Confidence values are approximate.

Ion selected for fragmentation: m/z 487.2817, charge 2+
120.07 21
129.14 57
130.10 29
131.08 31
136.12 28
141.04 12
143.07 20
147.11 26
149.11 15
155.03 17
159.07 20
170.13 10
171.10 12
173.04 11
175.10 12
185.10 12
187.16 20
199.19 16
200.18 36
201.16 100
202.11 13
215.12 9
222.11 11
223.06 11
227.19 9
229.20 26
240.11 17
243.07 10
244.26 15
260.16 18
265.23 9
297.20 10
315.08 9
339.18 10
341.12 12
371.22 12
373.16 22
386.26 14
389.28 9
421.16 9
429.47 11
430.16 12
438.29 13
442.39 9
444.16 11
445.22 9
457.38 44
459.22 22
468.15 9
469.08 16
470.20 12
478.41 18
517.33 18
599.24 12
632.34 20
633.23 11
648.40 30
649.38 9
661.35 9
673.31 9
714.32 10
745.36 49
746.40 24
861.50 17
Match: unassigned
Precursor neutral mass: 972.549 Da

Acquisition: Species sampled: Plasmodium berghei anka. Conditions of this sample: strain: ANKA. Fragment masses are of low resolution, good to about 0.5 m/z.